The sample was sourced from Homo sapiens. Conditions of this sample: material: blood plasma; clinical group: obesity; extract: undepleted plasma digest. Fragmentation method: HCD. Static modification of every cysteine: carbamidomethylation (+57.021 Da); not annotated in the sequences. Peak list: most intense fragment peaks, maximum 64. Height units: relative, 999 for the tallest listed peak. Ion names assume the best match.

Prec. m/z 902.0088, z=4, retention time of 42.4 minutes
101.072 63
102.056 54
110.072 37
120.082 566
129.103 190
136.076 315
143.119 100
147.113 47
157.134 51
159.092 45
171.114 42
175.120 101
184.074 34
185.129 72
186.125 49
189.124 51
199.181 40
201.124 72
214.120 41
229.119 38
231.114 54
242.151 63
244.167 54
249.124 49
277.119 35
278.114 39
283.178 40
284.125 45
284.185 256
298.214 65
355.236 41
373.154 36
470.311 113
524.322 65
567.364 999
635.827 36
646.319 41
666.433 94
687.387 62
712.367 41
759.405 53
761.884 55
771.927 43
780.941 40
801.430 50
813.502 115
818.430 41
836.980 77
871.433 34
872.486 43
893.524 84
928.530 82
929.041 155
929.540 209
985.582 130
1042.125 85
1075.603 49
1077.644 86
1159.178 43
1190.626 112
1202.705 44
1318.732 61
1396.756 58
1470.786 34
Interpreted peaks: y1 +R 175.120 | y4 +PVV 470.311 | y5 +P 567.364 | y5++ 284.185 | y6 +V 666.433 | y7 +F 813.502 | y8 +D 928.530 | y9 +F 1075.603 | y10 +D 1190.626 | y11 +K 1318.732 | y14++ +LQL 836.980 | y15++ +L 893.524 | y16++ +A 929.041 | y17++ +L 985.582 | y18++ +L 1042.125 | y19++ +A 1077.644 | y20++ +Y 1159.178 | b3 +PGK 283.178 | b5 +QL 524.322 | b6 +Y 687.387 | b7 +N 801.430 | b14++ 761.884 | b15++ +L 818.430 | b25++ 1396.756 | y13-NH3++ 771.927 | b12-H2O++ 635.827 | internal-AL-CO 157.134 | internal-AL 185.129 | internal-GK 186.125 | internal-VE-CO 201.124 | internal-NV 214.120 | internal-VE 229.119 | internal-QL 242.151 | internal-YN 278.114 | internal-ALL 298.214 | internal-LLQ 355.236 | Q immonium 101.072 | E immonium 102.056 | F immonium 120.082 | Y immonium 136.076 | y16++ isotope 929.540
Suggested sequence: PGKQLYNVEATSYALLALLQLKDFDFVPPVVR
ID confidence: secure, 99%
Calculated monoisotopic mass: 3603.9705 Da
Precursor mass error: +9.9 ppm
Intensity explained: 80%
Source protein: Complement C3 (C3, P01024)
Measured neutral mass: 3604.006 Da
Residues whose order the peaks leave open: P1-K3, Q4-L5, V8-S12, L19-L21, P29-V31